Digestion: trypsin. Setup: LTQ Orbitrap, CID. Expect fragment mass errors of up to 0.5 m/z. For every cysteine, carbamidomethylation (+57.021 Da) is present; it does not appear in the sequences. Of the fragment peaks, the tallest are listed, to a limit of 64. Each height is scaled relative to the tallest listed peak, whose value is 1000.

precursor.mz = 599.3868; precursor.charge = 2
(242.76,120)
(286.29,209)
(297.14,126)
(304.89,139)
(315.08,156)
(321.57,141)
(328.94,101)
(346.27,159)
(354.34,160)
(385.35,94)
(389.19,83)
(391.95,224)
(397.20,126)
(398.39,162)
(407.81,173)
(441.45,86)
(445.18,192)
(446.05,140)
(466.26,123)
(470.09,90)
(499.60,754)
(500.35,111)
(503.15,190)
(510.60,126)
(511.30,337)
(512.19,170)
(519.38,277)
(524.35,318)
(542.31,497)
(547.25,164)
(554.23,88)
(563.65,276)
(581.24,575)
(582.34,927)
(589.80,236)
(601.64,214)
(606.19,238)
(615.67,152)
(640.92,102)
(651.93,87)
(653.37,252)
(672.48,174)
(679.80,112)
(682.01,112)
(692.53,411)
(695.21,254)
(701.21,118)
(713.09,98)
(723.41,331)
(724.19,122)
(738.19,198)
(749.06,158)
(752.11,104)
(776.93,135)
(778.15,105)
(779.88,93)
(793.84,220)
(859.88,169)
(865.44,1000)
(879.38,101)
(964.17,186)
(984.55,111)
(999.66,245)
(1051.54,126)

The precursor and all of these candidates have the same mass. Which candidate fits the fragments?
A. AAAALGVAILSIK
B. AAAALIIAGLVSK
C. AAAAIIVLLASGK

Choice B, AAAALIIAGLVSK.

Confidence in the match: very high
Annotation:
503.15,y5
984.55,y10
511.30,b6
695.21,b8
865.44,b10
1051.54,b12
315.08,y3-H2O
606.19,b7-H2O